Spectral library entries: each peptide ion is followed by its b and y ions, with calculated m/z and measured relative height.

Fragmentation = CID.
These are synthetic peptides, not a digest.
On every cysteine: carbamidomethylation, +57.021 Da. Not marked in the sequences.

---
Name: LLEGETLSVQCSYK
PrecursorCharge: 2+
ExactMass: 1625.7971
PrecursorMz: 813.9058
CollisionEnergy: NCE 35
moz: [227.175,310.176,356.218,397.208,413.239,436.203,492.745,542.282,543.268,557.239,607.790,636.300,643.330,685.297,700.822,756.414,757.364,784.366,843.446,871.398,942.514,984.482,1070.573,1085.530,1214.572,1230.604,1271.594,1317.635,1400.636,1480.699,1513.720]
y: [1,3,3,6,2,1,1,6,1,22,1,1,10,49,24,25,8,23,5,100,9,29,8,40,7,5,22,2,10,3,1]
annotation: ["b2","y2","b3","y3","b4","y7^2","y8^2","b5","y9^2","y4","y10^2","y11^2","b6","y5","y12^2","b7","y13^2","y6","b8","y7","b9","y8","b10","y9","y10","b11","y11","b12","y12","b13","y13"]

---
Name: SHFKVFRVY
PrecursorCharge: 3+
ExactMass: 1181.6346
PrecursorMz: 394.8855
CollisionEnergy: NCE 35
moz: [182.081,219.129,225.098,250.634,281.150,292.663,300.169,342.197,372.167,406.245,437.251,451.753,479.779,500.262,501.288,548.309,584.319,599.330,683.388,811.482,958.551]
y: [6,3,41,3,2,2,12,18,15,4,13,7,100,11,8,7,54,1,26,1,1]
annotation: ["y1","y3^2","b2","b4^2","y2","y4^2","b5^2","y5^2","b3","y6^2","y3","b7^2","y7^2","b4","b8^2","y8^2","y4","b5","y5","y6","y7"]

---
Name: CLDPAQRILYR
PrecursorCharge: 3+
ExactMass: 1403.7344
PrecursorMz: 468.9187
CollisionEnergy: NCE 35
moz: [175.119,226.137,274.122,338.182,360.729,389.149,421.203,424.759,451.266,460.277,486.202,508.804,534.287,557.239,564.350,566.317,615.819,622.859,685.297,720.452,848.510]
y: [1,1,9,2,1,15,2,6,4,9,1,100,1,3,11,68,1,6,1,1,1]
annotation: ["y1","y3^2","b2","y2","y5^2","b3","b7^2","y6^2","y3","y7^2","b4","y8^2","b9^2","b5","y4","y9^2","b10^2","y10^2","b6","y5","y6"]

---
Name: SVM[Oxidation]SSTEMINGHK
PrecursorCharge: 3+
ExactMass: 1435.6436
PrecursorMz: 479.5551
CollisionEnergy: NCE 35
moz: [147.113,171.100,187.108,228.122,284.172,284.664,334.143,341.193,350.184,414.705,421.175,455.236,465.229,508.745,552.261,568.320,609.255,625.779,645.776,675.313,699.361,738.297,828.403,869.338,929.451,982.422,1016.483,1103.515]
y: [1,5,7,1,1,1,2,1,1,1,1,2,1,2,14,1,1,100,1,1,1,1,1,1,1,1,1,1]
annotation: ["y1","y3^2","b2","y4^2","y2","y5^2","b3","y3","y6^2","y7^2","b4","y4","y8^2","y9^2","y10^2","y5","b6","y11^2","b12^2","y12^2","y6","b7","y7","b8","y8","b9","y9","y10"]

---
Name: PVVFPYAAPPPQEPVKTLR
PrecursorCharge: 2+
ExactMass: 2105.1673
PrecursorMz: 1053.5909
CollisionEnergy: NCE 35
moz: [296.197,389.251,443.265,517.346,534.314,540.318,582.840,616.414,631.367,666.885,702.404,703.381,713.467,774.419,783.936,832.462,842.509,845.456,859.469,909.993,942.508,966.535,970.568,1005.065,1039.561,1067.621,1136.614,1164.674,1261.726,1264.672,1332.763,1393.715,1403.801,1490.768,1566.864,1589.836,1663.917,1717.931,1810.985,1910.053,1932.063]
y: [1,1,3,1,1,1,1,1,8,1,1,2,5,6,1,18,1,27,1,1,2,1,1,1,1,2,1,8,100,1,15,1,4,1,2,1,12,1,1,1,1]
annotation: ["b3","y3","b4","y4","y9^2","b5","y10^2","y5","y11^2","y12^2","y13^2","b6","y6","b7","y14^2","y15^2","y7","b8","b16^2","b17^2","b9","b18^2","y8","y18^2","b10","y9","b11","y10","y11","b12","y12","b13","y13","b14","y14","b15","y15","b16","y16","y17","b18"]

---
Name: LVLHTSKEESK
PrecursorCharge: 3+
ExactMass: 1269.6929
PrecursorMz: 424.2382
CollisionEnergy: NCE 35
moz: [147.113,182.097,213.160,232.155,234.145,246.619,310.666,326.195,326.244,363.187,390.242,404.706,454.764,463.303,473.235,492.230,519.285,529.777,562.801,564.350,579.312,620.325,651.382,707.357,779.477,808.405,908.520,945.464]
y: [1,1,7,1,7,1,1,1,1,1,1,2,1,1,6,1,12,100,5,1,11,1,1,1,1,3,1,1]
annotation: ["y1","y3^2","b2","b4^2","y2","y4^2","y5^2","b6^2","b3","y3","b7^2","y7^2","b8^2","b4","y8^2","y4","b9^2","y9^2","b10^2","b5","y10^2","y5","b6","y6","b7","y7","b8","y8"]